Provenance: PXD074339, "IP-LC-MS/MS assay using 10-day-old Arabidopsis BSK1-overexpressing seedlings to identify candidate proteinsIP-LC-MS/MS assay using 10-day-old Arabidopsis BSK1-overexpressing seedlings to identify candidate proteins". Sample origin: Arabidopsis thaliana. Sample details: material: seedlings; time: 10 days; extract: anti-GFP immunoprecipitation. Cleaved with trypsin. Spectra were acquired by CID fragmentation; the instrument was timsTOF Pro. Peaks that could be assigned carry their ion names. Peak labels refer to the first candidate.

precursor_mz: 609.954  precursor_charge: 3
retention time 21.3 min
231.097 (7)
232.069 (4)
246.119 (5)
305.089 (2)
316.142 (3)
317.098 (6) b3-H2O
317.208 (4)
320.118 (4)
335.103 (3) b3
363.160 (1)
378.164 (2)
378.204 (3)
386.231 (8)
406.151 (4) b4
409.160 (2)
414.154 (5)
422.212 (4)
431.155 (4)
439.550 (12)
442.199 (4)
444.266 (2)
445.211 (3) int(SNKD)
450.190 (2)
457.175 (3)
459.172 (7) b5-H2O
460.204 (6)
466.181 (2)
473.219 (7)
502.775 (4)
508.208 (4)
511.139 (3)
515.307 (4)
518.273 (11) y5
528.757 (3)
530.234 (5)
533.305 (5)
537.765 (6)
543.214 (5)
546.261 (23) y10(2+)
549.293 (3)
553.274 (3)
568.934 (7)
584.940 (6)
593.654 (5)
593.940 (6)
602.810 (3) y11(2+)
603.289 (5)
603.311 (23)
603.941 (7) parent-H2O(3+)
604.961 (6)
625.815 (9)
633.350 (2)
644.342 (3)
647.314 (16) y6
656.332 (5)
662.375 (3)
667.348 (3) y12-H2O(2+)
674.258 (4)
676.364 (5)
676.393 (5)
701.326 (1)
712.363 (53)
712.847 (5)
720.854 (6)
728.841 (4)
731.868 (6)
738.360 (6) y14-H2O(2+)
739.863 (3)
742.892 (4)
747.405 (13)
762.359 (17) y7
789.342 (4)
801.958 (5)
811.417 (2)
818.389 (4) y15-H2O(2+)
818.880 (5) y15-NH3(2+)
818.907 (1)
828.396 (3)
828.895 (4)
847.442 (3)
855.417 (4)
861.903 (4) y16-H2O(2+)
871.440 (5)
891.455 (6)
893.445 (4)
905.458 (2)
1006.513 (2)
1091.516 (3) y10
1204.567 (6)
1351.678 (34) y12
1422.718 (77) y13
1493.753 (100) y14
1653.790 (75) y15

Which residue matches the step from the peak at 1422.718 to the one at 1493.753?
The spacing of 71.035 matches alanine (A), whose residue mass is 71.037.

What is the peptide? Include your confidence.
SSC(+57.02)AAFLSNKDENSAAR, probability 90%